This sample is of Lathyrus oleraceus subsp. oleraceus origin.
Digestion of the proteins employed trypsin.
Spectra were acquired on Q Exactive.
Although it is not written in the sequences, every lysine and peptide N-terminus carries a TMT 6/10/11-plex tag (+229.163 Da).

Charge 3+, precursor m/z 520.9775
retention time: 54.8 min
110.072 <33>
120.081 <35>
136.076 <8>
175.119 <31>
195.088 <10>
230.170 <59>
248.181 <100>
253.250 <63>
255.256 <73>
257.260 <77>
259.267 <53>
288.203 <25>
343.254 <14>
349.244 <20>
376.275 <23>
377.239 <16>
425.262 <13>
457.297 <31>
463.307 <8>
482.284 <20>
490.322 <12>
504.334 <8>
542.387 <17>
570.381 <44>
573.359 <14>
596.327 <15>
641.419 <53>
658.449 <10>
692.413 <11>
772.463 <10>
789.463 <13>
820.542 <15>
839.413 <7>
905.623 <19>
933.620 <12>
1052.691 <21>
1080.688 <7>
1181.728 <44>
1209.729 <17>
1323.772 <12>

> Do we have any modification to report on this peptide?
No, none.

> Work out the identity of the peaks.
whole tag 230.170
b4 641.419
b3 570.381
b2 457.297
y1 376.275
a3 542.387
b1 343.254
y3-H2O 573.359
y5 789.463
y4 692.413
b5 772.463
y2 504.334

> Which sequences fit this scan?
* INLAMPTSQK (confidence 0.99)

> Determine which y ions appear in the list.
y1, y2, y4 and y5.

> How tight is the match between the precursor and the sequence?
Compared with the calculated m/z (520.9776), the error amounts to -0.3 ppm.

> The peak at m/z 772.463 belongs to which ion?
m/z 772.463: b5, the first 5 residues (INLAM), charge 1+.